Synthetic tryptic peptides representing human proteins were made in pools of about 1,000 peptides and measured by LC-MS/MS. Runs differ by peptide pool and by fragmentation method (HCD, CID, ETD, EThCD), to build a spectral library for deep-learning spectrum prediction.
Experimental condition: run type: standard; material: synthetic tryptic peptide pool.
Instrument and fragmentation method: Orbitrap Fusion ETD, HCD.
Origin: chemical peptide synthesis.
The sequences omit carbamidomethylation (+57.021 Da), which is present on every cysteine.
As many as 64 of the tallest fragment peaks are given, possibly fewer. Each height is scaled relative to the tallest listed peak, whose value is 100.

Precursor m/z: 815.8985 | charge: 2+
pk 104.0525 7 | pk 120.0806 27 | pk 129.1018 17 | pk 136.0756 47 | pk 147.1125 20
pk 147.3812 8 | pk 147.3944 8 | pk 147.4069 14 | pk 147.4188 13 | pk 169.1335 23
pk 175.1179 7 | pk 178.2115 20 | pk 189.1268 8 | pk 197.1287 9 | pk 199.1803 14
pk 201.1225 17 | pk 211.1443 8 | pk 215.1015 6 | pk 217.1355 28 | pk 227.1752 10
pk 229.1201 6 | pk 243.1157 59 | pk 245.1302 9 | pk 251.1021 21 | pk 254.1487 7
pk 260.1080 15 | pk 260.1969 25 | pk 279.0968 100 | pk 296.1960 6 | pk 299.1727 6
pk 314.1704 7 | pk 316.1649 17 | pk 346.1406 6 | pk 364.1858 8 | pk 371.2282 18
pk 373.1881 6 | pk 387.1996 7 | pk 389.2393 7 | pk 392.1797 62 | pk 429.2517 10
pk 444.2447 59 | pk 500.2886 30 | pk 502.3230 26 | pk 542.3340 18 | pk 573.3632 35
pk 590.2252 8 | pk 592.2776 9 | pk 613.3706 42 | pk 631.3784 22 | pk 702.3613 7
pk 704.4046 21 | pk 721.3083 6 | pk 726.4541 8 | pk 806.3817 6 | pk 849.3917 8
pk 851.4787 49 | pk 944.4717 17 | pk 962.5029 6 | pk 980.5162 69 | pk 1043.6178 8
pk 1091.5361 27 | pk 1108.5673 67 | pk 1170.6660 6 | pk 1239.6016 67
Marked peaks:
mz,ion
279.0968,b2
980.5162,y8
1239.6016,y10
1108.5673,y9
392.1797,b3
851.4787,y7
136.0756,imm Y
573.3632,y5
217.1355,internal IM-28
1091.5361,y9-17
120.0806,imm F
502.3230,y4
260.1969,y2
704.4046,y6
251.1021,a2
147.1125,y1
371.2282,y3-18
129.1018,y1-18
316.1649,internal MAL
201.1225,internal DI-28
260.1080,internal MQ
245.1302,internal IM
364.1858,a3
314.1704,internal ALE
389.2393,y3
104.0525,imm M
373.1881,internal IMQ
229.1201,internal DI
962.5029,y8-18
Putative peptide: YDIMQEFMALELK
Probability: 99%
Elemental formula: C74H115N15O22S2
Theoretical neutral mass: 1629.7783 Da
Mass error: +2.6 ppm
Share of listed intensity explained: 62%
Bond coverage: 11 of 12
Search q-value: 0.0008
Observed mass: 1629.782 Da
Termini: one end was not made by the enzyme
Stretches of unproven order: Y1-D2